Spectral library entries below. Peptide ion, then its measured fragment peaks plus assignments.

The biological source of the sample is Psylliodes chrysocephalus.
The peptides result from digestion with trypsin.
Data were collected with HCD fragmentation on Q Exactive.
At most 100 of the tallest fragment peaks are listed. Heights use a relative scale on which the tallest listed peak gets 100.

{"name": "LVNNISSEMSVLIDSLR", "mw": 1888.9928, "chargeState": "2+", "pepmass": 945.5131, "mass_to_charge": [1677.850, 1660.828, 1563.808, 1449.762, 1399.656, 1377.697, 1346.654, 1336.678, 1336.300, 1333.640, 1319.687, 1318.660, 1301.612, 1300.634, 1283.573, 1249.647, 1173.571, 1172.527, 1162.615, 1147.580, 1033.572, 1029.567, 1018.521, 1012.510, 988.493, 958.518, 940.085, 936.992, 927.526, 902.531, 899.411, 857.444, 829.417, 815.502, 788.417, 772.396, 729.285, 716.432, 672.369, 671.375, 641.364, 624.338, 603.348, 597.305, 596.314, 554.331, 537.304, 526.339, 518.264, 509.308, 492.279, 491.255, 490.263, 484.227, 455.266, 441.246, 438.231, 429.209, 424.219, 413.250, 412.185, 396.224, 378.166, 375.234, 357.251, 356.158, 342.176, 328.159, 327.202, 325.151, 314.180, 298.176, 297.157, 277.154, 260.197, 260.106, 249.160, 236.395, 236.365, 232.112, 229.093, 228.133, 215.103, 213.160, 212.068, 211.144, 201.123, 201.098, 187.108, 185.165, 185.092, 184.071, 183.149, 175.119, 159.091, 148.527, 148.512, 147.113, 143.117, 136.076], "relInt": [5, 2, 8, 13, 5, 3, 2, 100, 2, 6, 3, 5, 3, 5, 4, 28, 2, 4, 12, 5, 22, 1, 4, 3, 1, 3, 2, 3, 5, 20, 2, 2, 2, 7, 2, 3, 6, 19, 3, 5, 2, 4, 11, 5, 3, 16, 7, 9, 2, 8, 3, 6, 16, 2, 4, 25, 2, 5, 8, 6, 2, 9, 11, 18, 6, 3, 17, 5, 10, 3, 4, 2, 3, 2, 2, 3, 3, 4, 3, 4, 23, 4, 4, 14, 4, 3, 3, 4, 3, 14, 3, 2, 4, 10, 3, 2, 3, 5, 1, 9], "ann": ["y_15", "y_15-NH3", "y_14", "y_13", "", "", "", "y_12", "", "", "", "y_12-H2O", "", "", "", "y_11", "", "", "y_10", "", "y_9", "", "", "", "", "", "", "p-NH3++", "", "y_8", "", "b_8", "", "y_7", "", "", "", "y_6", "", "", "b_6", "b_6-NH3", "y_5", "", "", "b_5", "b_5-NH3", "a_5", "", "", "", "", "y_4", "", "", "b_4", "", "internal-NNIS", "b_4-NH3", "a_4", "", "", "", "y_3", "", "", "internal-NNI", "internal-VNN", "b_3", "", "", "", "", "", "", "", "", "", "", "", "internal-NN", "internal-NI", "", "b_2", "", "", "internal-IS", "internal-NN-CO", "internal-SV", "a_2", "", "", "", "y_1", "", "", "", "", "", ""]}
Probability correct: 0.90

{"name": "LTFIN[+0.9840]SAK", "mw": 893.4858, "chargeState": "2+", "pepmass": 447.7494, "mass_to_charge": [781.412, 723.376, 722.371, 680.361, 668.360, 610.290, 609.294, 594.288, 569.338, 533.294, 463.227, 462.219, 420.208, 408.228, 391.210, 362.193, 344.196, 333.177, 305.182, 305.118, 277.118, 274.120, 261.160, 249.122, 233.165, 227.175, 221.128, 218.149, 217.136, 215.139, 213.087, 201.123, 199.180, 197.128, 187.144, 185.165, 175.119, 173.128, 171.113, 169.133, 152.107, 147.113, 143.118, 142.123, 136.076, 130.086, 129.102, 125.108, 120.081, 86.097, 84.081, 83.578, 74.061, 72.081, 70.066], "relInt": [4, 7, 1, 8, 5, 11, 5, 2, 2, 6, 4, 3, 10, 2, 2, 1, 2, 4, 7, 3, 1, 4, 4, 2, 6, 3, 3, 1, 1, 10, 2, 1, 10, 3, 15, 2, 2, 3, 10, 4, 3, 8, 29, 6, 3, 3, 6, 2, 15, 100, 3, 4, 1, 4, 4], "ann": ["y_7", "", "", "y_6", "", "", "", "", "", "y_5", "", "", "y_4", "", "y_7++", "", "b_3-H2O", "", "y_3", "", "", "", "internal-FI", "internal-TF", "internal-FI-CO", "", "internal-TF-CO", "y_2", "", "b_2", "", "y_2-NH3", "", "b_2-H2O", "a_2", "", "", "", "", "", "", "y_1", "", "", "", "y_1-NH3", "y_1-H2O", "", "immonium F", "immonium L/I", "immonium K-NH3", "", "immonium T", "", ""]}
Probability correct: 0.99

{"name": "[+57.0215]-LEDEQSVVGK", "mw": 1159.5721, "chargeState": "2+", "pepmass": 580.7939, "mass_to_charge": [1003.489, 1002.468, 990.478, 972.453, 913.380, 877.219, 876.594, 876.395, 861.430, 859.364, 843.405, 746.401, 741.304, 690.316, 672.281, 670.263, 658.298, 633.296, 617.355, 600.340, 572.261, 571.268, 563.241, 559.241, 558.259, 544.222, 541.229, 516.227, 512.226, 507.231, 505.233, 499.207, 498.223, 494.213, 489.304, 471.215, 460.167, 442.159, 415.180, 402.270, 373.136, 370.160, 341.217, 324.144, 315.166, 305.108, 303.202, 300.155, 296.150, 289.161, 285.134, 272.161, 268.108, 257.139, 255.132, 245.077, 227.138, 222.475, 219.149, 212.118, 204.156, 204.134, 199.144, 186.124, 175.119, 166.061, 147.113, 143.118, 130.086, 129.102, 120.081, 110.071, 102.055, 101.071, 98.097, 97.381, 97.373, 86.097, 84.081], "relInt": [2, 1, 14, 3, 3, 1, 2, 68, 27, 4, 1, 5, 3, 34, 1, 1, 1, 1, 5, 1, 2, 4, 5, 1, 2, 1, 5, 10, 1, 29, 4, 1, 1, 1, 5, 14, 3, 3, 5, 2, 3, 3, 1, 6, 1, 2, 12, 10, 4, 7, 81, 27, 23, 21, 4, 1, 7, 1, 5, 5, 2, 23, 3, 3, 5, 15, 5, 100, 1, 13, 5, 13, 1, 1, 4, 2, 2, 6, 6], "ann": ["", "", "y_9", "y_9-H2O", "", "", "", "", "y_8", "", "", "y_7", "b_6-H2O", "", "b_5", "", "", "", "y_6", "y_6-NH3", "", "", "", "", "", "b_4", "", "a_4", "", "", "", "", "", "", "y_5", "", "internal-DEQS", "", "b_3", "y_4", "internal-DEQ", "", "", "", "internal-QSV", "", "y_3", "b_2", "", "", "", "a_2", "", "", "", "", "", "", "", "", "", "y_2", "", "y_2-H2O", "", "", "y_1", "a_1", "y_1-NH3", "y_1-H2O", "", "", "immonium E", "immonium Q", "", "", "", "immonium L/I", "immonium K-NH3"]}
Probability correct: 0.90